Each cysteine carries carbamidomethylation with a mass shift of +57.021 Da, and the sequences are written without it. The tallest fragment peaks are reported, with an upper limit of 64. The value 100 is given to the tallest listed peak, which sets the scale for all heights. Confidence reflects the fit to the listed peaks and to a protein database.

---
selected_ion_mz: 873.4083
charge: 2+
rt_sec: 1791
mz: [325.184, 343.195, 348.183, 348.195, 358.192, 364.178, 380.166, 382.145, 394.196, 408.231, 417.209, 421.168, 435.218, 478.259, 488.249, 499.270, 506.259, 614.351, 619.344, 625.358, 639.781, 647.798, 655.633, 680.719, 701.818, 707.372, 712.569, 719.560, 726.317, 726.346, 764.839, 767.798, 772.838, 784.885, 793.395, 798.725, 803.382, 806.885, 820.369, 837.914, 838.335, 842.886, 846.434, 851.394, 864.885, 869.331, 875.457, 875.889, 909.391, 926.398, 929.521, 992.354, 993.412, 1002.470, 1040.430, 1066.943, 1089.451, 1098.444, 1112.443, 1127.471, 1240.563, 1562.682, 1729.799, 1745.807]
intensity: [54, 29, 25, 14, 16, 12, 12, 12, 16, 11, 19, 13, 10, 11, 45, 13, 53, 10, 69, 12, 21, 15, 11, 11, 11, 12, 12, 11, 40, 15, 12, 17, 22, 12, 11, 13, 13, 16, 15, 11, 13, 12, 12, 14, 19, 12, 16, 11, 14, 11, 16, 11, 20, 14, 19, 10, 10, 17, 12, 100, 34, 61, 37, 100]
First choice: ALYSAISNAENNHNLD - confident, 99%
Mods: none | Calculated monoisotopic mass: 1744.8016 Da | Precursor mass error: +0.2 ppm | Protein: Large ribosomal subunit protein uL22 (rplV, Q9A8U8) | Species: Caulobacter vibrioides | Termini: one end was not made by the enzyme | Order not shown by the fragments: A1-Y3, A9-E10, N11-L15
Annotated peaks:
- 348.195: b3
- 417.209: b4-H2O
- 435.218: b4
- 488.249: b5-H2O
- 506.259: b5
- 619.344: b6
- 647.798: y12-NH3 2+
- 726.317: y6
- 772.838: y14-NH3 2+
- 803.382: b8-NH3
- 806.885: b15 2+
- 838.335: y7-NH3
- 864.885: precursor-NH3 2+
- 926.398: y8
- 1002.470: b10-H2O
- 1040.430: y9
- 1127.471: y10
- 1240.563: y11
- 1745.807: precursor

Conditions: Sample organism: Caulobacter vibrioides NA1000. The peptides result from digestion with trypsin. The spectra were recorded on timsTOF Pro.